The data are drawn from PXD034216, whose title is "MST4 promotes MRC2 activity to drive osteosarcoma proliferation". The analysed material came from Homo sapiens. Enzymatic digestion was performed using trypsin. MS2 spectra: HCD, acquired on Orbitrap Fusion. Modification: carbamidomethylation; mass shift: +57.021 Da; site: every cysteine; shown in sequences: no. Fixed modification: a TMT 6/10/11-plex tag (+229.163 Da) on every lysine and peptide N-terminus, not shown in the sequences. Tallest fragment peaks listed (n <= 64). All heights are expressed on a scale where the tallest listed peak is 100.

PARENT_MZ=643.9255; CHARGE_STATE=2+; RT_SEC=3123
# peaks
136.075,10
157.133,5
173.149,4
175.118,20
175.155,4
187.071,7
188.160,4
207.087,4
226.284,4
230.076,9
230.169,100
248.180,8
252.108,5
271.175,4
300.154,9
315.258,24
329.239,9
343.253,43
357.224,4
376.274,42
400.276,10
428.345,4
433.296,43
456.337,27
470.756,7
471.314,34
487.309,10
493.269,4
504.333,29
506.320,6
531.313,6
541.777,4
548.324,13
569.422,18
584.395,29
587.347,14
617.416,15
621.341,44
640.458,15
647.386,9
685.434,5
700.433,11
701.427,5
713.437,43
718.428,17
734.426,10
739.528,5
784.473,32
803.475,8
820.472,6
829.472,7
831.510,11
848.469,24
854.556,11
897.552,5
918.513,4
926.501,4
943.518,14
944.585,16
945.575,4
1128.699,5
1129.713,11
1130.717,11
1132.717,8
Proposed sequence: ILLAVN(deam)GK
Estimated confidence: very strong
Chemical formula: C54[13C]8H109N11[15N]2O15
Calculated mass: 1285.8375 Da
Share of listed intensity explained: 43%
Cleavages seen: 7 of 7
Species: Homo sapiens
Precursor neutral mass: 1285.836 Da
Order not fixed by the main ion series: none
Marked peaks: whole tag 230.169, b1 343.253, y2 433.296, y1 376.274, b2 456.337, a1 315.258, b3 569.422, y5 718.428, y7 944.585, b4 640.458, y3 548.324, y6 831.510, b6 854.556, y4 647.386, b5 739.528, a2 428.345